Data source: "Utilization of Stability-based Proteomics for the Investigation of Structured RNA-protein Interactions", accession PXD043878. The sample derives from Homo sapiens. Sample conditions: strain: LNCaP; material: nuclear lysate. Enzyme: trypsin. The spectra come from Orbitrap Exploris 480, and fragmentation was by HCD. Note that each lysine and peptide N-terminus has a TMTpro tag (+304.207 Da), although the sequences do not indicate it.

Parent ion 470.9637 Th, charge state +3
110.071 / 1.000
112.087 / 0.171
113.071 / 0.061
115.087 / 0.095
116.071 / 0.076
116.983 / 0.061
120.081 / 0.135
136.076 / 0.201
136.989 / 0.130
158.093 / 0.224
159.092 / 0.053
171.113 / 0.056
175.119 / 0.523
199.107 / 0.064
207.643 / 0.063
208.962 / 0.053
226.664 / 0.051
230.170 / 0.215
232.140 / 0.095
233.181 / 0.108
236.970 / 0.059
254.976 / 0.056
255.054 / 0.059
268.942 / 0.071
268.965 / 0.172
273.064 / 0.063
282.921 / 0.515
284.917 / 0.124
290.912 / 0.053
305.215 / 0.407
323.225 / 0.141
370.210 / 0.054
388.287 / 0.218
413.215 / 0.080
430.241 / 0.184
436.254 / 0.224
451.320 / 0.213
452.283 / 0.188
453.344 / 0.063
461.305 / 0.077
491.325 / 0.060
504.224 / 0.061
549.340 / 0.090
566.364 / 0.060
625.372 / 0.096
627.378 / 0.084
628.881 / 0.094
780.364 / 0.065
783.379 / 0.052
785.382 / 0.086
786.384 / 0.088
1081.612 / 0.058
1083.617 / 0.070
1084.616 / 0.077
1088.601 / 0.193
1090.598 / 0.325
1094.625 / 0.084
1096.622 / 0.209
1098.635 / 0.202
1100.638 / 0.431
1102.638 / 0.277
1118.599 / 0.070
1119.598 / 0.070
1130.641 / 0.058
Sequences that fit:
#1 MLKPTGR (99%)
Chemical formula: C50[13C]14H113N13[15N]4O15S
Precursor mass error: +1.3 ppm
Intensity explained: 22%
Backbone bonds with an ion: 5 of 6
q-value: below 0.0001
Protein match: Exosome complex exonuclease RRP44 (DIS3, Q9Y2L1)
Location: 338-344
Measured neutral mass: 1409.869 Da
Residues whose order the peaks leave open: P4-T5
Assigned peaks:
immonium R-NH3 112.087
y1-NH3 158.093
y1 175.119
y2 232.140
intact tag 305.215
y4-NH3 413.215
y4 430.241
b1 436.254
b3^2 491.325
b2 549.340